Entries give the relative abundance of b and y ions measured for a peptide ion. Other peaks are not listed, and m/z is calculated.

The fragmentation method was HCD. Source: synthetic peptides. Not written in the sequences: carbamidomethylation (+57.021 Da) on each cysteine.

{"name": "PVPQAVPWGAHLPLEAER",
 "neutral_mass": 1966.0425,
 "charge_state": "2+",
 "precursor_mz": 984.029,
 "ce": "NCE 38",
 "peak_list": {"175.119": [9, "y1"], "197.128": [9, "b2"], "375.199": [12, "y3"], "422.240": [2, "b4"], "493.277": [16, "b5"], "504.241": [1, "y4"], "546.793": [1, "y10++"], "592.345": [3, "b6"], "617.325": [1, "y5"], "639.833": [4, "y11++"], "688.359": [14, "y12++"], "714.378": [41, "y6"], "827.462": [12, "y7"], "837.442": [1, "y15++"], "964.521": [12, "y8"], "1035.558": [6, "y9"], "1092.580": [17, "y10"], "1278.659": [8, "y11"], "1375.712": [100, "y12"], "1474.780": [6, "y13"], "1545.817": [4, "y14"], "1770.929": [2, "y16"]}}

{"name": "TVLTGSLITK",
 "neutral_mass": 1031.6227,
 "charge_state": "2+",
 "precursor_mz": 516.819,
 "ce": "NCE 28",
 "peak_list": {"147.113": [18, "y1"], "201.123": [86, "b2"], "248.160": [5, "y2"], "314.207": [10, "b3"], "415.255": [3, "b4"], "416.761": [10, "y8++"], "472.277": [3, "b5"], "618.382": [25, "y6"], "719.430": [50, "y7"], "832.514": [100, "y8"]}}

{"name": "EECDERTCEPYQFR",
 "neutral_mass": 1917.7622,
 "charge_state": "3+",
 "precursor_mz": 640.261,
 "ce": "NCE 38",
 "peak_list": {"175.119": [27, "y1"], "259.092": [3, "b2"], "322.187": [12, "y2"], "355.685": [10, "y5++"], "450.246": [24, "y3"], "613.309": [32, "y4"], "628.796": [15, "y9++"], "693.317": [51, "y10++"], "710.362": [100, "y5"], "750.830": [19, "y11++"], "830.846": [29, "y12++"], "839.405": [10, "y6"], "895.367": [7, "y13++"], "999.435": [3, "y7"], "1100.483": [8, "y8"]}}

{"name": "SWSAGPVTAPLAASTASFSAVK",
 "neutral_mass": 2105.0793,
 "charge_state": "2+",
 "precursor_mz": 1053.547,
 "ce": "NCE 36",
 "peak_list": {"147.113": [22, "y1"], "246.181": [13, "y2"], "274.119": [45, "b2"], "317.218": [15, "y3"], "404.250": [37, "y4"], "551.319": [16, "y5"], "638.351": [31, "y6"], "709.388": [25, "y7"], "810.436": [17, "y8"], "897.468": [30, "y9"], "968.505": [32, "y10"], "1039.542": [26, "y11"], "1249.679": [100, "y13"], "1320.716": [25, "y14"], "1421.763": [17, "y15"]}}

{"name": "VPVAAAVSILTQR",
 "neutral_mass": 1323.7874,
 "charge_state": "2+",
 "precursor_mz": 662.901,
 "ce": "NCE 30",
 "peak_list": {"175.119": [7, "y1"], "197.128": [66, "b2"], "296.197": [19, "b3"], "303.178": [3, "y2"], "367.234": [24, "b4"], "404.225": [12, "y3"], "438.271": [16, "b5"], "509.308": [27, "b6"], "517.309": [13, "y4"], "608.377": [6, "b7"], "613.367": [37, "y12++"], "630.393": [12, "y5"], "695.409": [1, "b8"], "717.425": [70, "y6"], "808.493": [1, "b9"], "816.494": [58, "y7"], "887.531": [68, "y8"], "958.568": [73, "y9"], "1029.605": [100, "y10"], "1128.674": [47, "y11"], "1225.726": [8, "y12"]}}

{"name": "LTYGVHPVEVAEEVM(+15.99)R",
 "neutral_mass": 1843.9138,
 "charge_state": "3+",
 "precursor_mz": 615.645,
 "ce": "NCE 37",
 "peak_list": {"175.119": [34, "y1"], "211.115": [2, "y3++"], "215.139": [67, "b2"], "421.223": [27, "y3"], "435.224": [6, "b4"], "534.292": [5, "b5"], "550.265": [34, "y4"], "587.792": [9, "y10++"], "656.322": [20, "y11++"], "671.351": [19, "b6"], "679.308": [36, "y5"], "734.367": [6, "y13++"], "750.345": [39, "y6"], "768.404": [4, "b7"], "815.898": [21, "y14++"], "849.413": [18, "y7"], "866.422": [12, "y15++"], "867.472": [4, "b8"], "978.456": [26, "y8"], "996.515": [25, "b9"], "1077.525": [15, "y9"], "1095.583": [8, "b10"], "1166.620": [3, "b11"], "1174.577": [100, "y10"], "1311.636": [6, "y11"]}}

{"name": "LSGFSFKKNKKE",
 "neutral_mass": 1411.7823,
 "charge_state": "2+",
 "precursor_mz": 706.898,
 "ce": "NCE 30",
 "peak_list": {"148.060": [8, "y1"], "201.123": [9, "b2"], "258.145": [9, "b3"], "276.155": [33, "y2"], "387.745": [3, "y6++"], "404.250": [6, "y3"], "405.213": [4, "b4"], "492.245": [4, "b5"], "504.795": [13, "y8++"], "518.293": [10, "y4"], "569.324": [24, "b10++"], "578.330": [16, "y9++"], "606.840": [35, "y10++"], "633.372": [100, "b11++"], "646.388": [18, "y5"], "650.356": [58, "y11++"], "767.409": [3, "b7"], "774.483": [13, "y6"], "895.504": [9, "b8"], "921.552": [10, "y7"], "1008.584": [22, "y8"], "1137.641": [15, "b10"], "1212.674": [8, "y10"]}}

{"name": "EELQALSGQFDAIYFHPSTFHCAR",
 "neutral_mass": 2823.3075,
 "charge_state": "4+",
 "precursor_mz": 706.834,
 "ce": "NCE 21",
 "peak_list": {"259.092": [23, "b2"], "372.177": [14, "b3"], "474.884": [4, "y11+++"], "488.227": [9, "y8++"], "500.235": [15, "b4"], "512.579": [5, "y12+++"], "536.258": [7, "y13+++"], "556.756": [12, "y9++"], "571.272": [30, "b5"], "574.600": [7, "y14+++"], "623.623": [19, "y15+++"], "630.291": [18, "y10++"], "684.356": [34, "b6"], "685.316": [35, "y17+++"], "711.822": [69, "y11++"], "714.327": [100, "y18+++"], "752.021": [70, "y19+++"], "768.364": [39, "y12++"], "771.388": [9, "b7"], "775.701": [61, "y20+++"], "803.883": [40, "y13++"], "807.050": [5, "b21+++"], "818.387": [22, "y21+++"], "856.081": [7, "y22+++"], "861.396": [80, "y14++"], "934.930": [79, "y15++"], "956.468": [12, "b9"], "975.447": [10, "y8"], "998.960": [10, "y16++"], "1027.470": [12, "y17++"], "1070.987": [22, "y18++"]}}

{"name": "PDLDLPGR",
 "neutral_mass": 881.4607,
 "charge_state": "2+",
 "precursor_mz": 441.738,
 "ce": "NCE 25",
 "peak_list": {"175.119": [4, "y1"], "213.087": [100, "b2"], "232.140": [2, "y2"], "326.171": [26, "b3"], "329.193": [67, "y3"], "335.698": [2, "y6++"], "554.282": [12, "b5"], "557.304": [75, "y5"], "651.335": [1, "b6"], "670.388": [97, "y6"], "785.415": [95, "y7"]}}

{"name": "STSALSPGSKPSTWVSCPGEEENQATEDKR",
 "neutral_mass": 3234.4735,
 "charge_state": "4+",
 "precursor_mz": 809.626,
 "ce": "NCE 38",
 "peak_list": {"175.119": [31, "y1"], "189.087": [23, "b2"], "276.119": [7, "b3"], "303.214": [100, "y2"], "347.156": [13, "b4"], "418.241": [11, "y3"], "424.217": [8, "y7++"], "460.240": [3, "b5"], "547.272": [9, "b6"], "547.283": [9, "y4"], "648.331": [20, "y5"], "703.313": [3, "y12++"], "719.368": [24, "y6"], "751.840": [38, "y13++"], "831.855": [6, "y14++"], "847.427": [14, "y7"], "944.449": [6, "b19++"], "961.470": [19, "y8"], "1073.491": [6, "b21++"], "1090.512": [16, "y9"], "1219.555": [15, "y10"], "1348.598": [6, "y11"], "1388.628": [4, "y25++"], "1405.619": [10, "y12"], "1502.672": [30, "y13"], "1749.734": [4, "y15"]}}

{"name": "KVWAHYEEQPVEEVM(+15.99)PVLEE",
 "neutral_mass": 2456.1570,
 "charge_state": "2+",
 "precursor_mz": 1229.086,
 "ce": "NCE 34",
 "peak_list": {"148.060": [9, "y1"], "228.171": [3, "b2"], "277.103": [12, "y2"], "390.187": [37, "y3"], "414.250": [5, "b3"], "485.287": [13, "b4"], "489.255": [3, "y4"], "586.308": [100, "y5"], "622.346": [34, "b5"], "634.807": [11, "b10++"], "684.341": [18, "b11++"], "733.344": [11, "y6"], "748.862": [12, "b12++"], "785.409": [25, "b6"], "813.383": [24, "b13++"], "832.412": [4, "y7"], "862.918": [10, "b14++"], "914.452": [17, "b7"], "936.435": [5, "b15++"], "1043.495": [26, "b8"], "1155.559": [7, "b19++"], "1171.553": [60, "b9"], "1367.674": [8, "b11"]}}

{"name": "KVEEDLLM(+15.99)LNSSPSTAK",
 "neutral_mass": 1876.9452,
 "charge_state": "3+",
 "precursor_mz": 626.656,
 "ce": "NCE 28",
 "peak_list": {"147.113": [6, "y1"], "218.150": [5, "y2"], "228.171": [3, "b2"], "252.145": [3, "y5++"], "319.198": [2, "y3"], "357.687": [2, "b6++"], "406.230": [4, "y4"], "414.229": [15, "b7++"], "452.740": [4, "y9++"], "486.256": [5, "b4"], "487.747": [33, "b8++"], "503.282": [42, "y5"], "526.258": [13, "y10++"], "544.289": [2, "b9++"], "582.800": [3, "y11++"], "590.314": [29, "y6"], "601.283": [20, "b5"], "644.826": [6, "b11++"], "677.346": [68, "y7"], "714.367": [75, "b6"], "791.389": [92, "y8"], "827.451": [100, "b7"], "904.473": [59, "y9"], "974.486": [52, "b8"], "1051.509": [14, "y10"], "1087.570": [10, "b9"]}}

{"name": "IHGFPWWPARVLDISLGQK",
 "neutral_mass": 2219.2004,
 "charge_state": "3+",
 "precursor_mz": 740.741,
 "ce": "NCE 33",
 "peak_list": {"147.113": [18, "y1"], "251.150": [87, "b2"], "275.171": [6, "y2"], "308.172": [36, "b3"], "332.193": [24, "y3"], "445.277": [10, "y4"], "455.240": [21, "b4"], "532.309": [14, "y5"], "645.393": [21, "y6"], "648.885": [10, "y12++"], "741.925": [10, "y13++"], "788.415": [8, "b13++"], "834.965": [3, "y14++"], "844.957": [3, "b14++"], "883.491": [86, "y15++"], "888.473": [3, "b15++"], "924.452": [2, "b7"], "957.025": [13, "y16++"], "985.536": [100, "y17++"], "1054.065": [6, "y18++"], "1296.763": [15, "y12"]}}